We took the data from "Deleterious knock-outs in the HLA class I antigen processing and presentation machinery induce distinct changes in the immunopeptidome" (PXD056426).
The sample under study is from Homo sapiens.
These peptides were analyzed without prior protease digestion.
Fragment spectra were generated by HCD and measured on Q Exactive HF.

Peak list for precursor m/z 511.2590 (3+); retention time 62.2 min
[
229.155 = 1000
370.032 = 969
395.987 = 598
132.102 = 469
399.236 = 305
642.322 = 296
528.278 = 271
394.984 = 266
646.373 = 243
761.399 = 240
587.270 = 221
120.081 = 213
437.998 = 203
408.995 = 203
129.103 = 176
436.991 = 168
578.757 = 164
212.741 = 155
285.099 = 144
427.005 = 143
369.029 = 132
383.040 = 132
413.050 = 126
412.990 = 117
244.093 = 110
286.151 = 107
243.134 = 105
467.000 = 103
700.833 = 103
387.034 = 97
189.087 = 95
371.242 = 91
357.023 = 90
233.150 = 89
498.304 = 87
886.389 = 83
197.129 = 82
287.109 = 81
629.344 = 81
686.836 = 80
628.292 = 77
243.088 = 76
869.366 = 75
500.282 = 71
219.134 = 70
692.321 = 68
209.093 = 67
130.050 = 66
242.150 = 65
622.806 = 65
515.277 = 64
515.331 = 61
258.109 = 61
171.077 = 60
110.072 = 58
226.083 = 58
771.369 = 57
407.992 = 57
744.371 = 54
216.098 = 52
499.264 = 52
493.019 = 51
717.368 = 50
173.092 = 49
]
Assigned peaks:
  132.102 y1
  242.150 y2-H2O
  243.134 y2-NH3
  286.151 b2
  371.242 a3
  399.236 b3
  498.304 y4-NH3
  500.282 a4
  515.277 int(MRVQ)
  515.331 y4
  528.278 b4
  578.757 b9-NH3(2+)
  587.270 b9(2+)
  628.292 b10-NH3(2+)
  629.344 y5-NH3
  642.322 b5
  646.373 y5
  692.321 b11-NH3(2+)
  700.833 b11(2+)
  744.371 y6-NH3
  761.399 y6
  771.369 b6
  869.366 b7-NH3
  886.389 b7
Candidates, best first: {"REIENEDMRVQL": "99%"}
Modifications: none | Error: +6.0 ppm | Intensity explained: 35% | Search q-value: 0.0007 | Precursor neutral mass: 1530.755 Da